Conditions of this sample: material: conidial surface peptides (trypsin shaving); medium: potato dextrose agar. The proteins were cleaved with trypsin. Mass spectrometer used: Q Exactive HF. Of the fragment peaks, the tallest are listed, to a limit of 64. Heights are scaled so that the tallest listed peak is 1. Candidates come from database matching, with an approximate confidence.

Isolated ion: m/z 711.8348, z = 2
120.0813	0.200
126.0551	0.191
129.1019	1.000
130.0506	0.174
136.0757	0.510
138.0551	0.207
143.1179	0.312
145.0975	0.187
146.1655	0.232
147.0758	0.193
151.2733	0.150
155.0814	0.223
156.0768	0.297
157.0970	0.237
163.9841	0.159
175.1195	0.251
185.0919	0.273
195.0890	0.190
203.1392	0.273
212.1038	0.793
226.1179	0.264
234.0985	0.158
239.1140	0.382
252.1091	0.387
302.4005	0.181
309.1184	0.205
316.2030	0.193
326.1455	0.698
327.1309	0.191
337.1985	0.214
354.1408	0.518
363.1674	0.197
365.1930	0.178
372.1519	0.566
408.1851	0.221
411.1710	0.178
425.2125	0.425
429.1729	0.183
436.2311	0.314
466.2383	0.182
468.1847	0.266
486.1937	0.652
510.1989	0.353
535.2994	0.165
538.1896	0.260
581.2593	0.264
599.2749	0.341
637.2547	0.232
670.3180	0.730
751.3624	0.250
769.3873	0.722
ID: GGDPNNVVALGGHTD
Confidence: 0.98
Modified residues: none
Molecular formula: C58H91N19O23
Calculated monoisotopic mass: 1421.6535 Da
Precursor error: +1.1 ppm
Intensity explained: 42%
Cleavages seen: 7 of 14
Observed mass: 1421.655 Da
Cleavage: one end was not made by the enzyme
Order taken from the database: G1-P4, N5-V7, H13-D15
Labelled peaks:
internal GGH 252.11
b4-H2O 309.12
internal PNN 326.15
b4 327.13
y3-H2O 354.14
internal LGGH 365.19
y3 372.15
internal PNNV 425.21
y4 429.17
y5-H2O 468.18
y5 486.19
b6-NH3 538.19
y6-H2O 581.26
y6 599.27
b7-NH3 637.25
y7 670.32
y8 769.39